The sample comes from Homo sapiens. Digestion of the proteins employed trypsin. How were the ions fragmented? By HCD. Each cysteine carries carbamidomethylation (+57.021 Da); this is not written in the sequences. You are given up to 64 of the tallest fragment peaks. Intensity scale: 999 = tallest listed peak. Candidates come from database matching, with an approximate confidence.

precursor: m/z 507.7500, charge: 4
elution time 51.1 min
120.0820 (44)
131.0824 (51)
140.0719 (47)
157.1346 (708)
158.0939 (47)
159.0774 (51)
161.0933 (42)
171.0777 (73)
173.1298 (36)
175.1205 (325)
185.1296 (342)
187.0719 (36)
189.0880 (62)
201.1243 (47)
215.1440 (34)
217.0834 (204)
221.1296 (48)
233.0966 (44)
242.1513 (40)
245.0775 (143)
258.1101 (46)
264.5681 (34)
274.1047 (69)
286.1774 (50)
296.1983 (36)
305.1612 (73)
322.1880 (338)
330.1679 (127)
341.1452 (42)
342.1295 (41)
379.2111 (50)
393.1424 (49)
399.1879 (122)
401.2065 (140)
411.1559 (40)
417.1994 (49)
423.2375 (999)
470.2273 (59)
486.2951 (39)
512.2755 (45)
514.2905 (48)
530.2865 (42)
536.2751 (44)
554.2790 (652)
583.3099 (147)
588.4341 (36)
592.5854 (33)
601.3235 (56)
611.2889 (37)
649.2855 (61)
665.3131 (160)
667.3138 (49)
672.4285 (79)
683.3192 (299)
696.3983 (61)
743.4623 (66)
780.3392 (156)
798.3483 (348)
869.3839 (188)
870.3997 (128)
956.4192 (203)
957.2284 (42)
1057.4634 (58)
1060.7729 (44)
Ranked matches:
1. AITDLSLQETSADEMTFR (prob. 0.99)
Monoisotopic mass: 2026.9517 Da | Share of listed intensity explained: 83% | Protein's organism: Homo sapiens | Measured neutral mass: 2026.971 Da
What each peak is: 120.0820 F immonium, 131.0824 internal SA-CO, 157.1346 a2, 158.0939 y1-NH3, 159.0774 internal SA, 161.0933 internal TS-CO, 171.0777 internal TS-H2O, 173.1298 internal LS-CO, 175.1205 y1, 185.1296 b2, 187.0719 internal AD, 189.0880 internal TS, 201.1243 internal LS, 217.0834 internal TD, 233.0966 internal MT, 242.1513 internal LQ, 245.0775 internal DE, 258.1101 internal QE, 274.1047 internal SAD, 286.1774 b3, 305.1612 y2-NH3, 322.1880 y2, 330.1679 internal ITD, 401.2065 b4, 417.1994 internal TDLS, 423.2375 y3, 486.2951 a5, 514.2905 b5, 554.2790 y4, 583.3099 b6-H2O, 601.3235 b6, 665.3131 y5-H2O, 683.3192 y5, 696.3983 b7-H2O, 780.3392 y6-H2O, 798.3483 y6, 869.3839 y7, 956.4192 y8, 1057.4634 y9